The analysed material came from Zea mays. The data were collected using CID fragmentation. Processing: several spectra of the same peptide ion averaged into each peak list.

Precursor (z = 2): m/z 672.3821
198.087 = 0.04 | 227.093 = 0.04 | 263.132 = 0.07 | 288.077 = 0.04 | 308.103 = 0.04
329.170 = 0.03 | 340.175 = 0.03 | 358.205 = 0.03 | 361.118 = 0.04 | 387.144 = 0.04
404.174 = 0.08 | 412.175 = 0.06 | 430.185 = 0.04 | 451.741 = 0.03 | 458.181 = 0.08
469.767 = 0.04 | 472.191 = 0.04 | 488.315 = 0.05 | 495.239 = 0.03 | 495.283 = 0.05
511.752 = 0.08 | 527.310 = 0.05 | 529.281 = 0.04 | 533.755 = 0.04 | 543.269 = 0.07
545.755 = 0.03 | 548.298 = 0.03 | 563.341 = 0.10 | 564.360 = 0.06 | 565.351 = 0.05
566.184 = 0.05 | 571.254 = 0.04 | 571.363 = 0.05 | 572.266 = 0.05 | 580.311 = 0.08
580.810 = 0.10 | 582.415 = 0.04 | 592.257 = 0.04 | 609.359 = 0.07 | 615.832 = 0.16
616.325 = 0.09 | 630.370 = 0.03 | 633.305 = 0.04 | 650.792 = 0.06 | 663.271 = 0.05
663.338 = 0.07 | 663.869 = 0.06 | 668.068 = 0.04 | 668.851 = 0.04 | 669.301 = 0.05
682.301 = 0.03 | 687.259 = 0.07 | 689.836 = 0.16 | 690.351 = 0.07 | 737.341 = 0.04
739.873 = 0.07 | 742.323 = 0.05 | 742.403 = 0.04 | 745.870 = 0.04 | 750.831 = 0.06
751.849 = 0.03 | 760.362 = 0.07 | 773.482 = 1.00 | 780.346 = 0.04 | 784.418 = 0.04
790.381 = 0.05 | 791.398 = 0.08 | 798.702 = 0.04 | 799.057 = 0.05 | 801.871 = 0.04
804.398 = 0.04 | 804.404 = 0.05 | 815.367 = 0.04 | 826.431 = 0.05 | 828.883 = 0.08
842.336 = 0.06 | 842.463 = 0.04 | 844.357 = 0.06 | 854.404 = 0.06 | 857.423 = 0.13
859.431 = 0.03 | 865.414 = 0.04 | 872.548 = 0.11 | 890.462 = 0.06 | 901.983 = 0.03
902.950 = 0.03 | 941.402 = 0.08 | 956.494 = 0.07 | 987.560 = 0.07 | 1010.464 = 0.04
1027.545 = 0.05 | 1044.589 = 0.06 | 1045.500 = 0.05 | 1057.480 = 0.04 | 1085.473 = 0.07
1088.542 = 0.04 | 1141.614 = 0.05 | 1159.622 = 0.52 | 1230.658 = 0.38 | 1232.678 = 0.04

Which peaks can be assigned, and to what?
288.077 [int. N(+0.98)GD], 358.205 [int. PIF], 387.144 [int. N(+0.98)GDV], 472.191 [b5], 543.269 [a6], 563.341 [y5], 571.254 [b6], 580.311 [y11(2+)], 580.810 [y11(2+) M+1], 615.832 [y12(2+)], 616.325 [y12(2+) M+1], 663.869 [precursor-17(2+)], 773.482 [y7], 872.548 [y8], 987.560 [y9], 1027.545 [y10-17], 1044.589 [y10], 1141.614 [y11-18], 1159.622 [y11], 1230.658 [y12]

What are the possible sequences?
IAN(+0.98)GDVPIFLVGK, 99%

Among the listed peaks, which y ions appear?
y5, y7, y8, y9, y10, y11 and y12.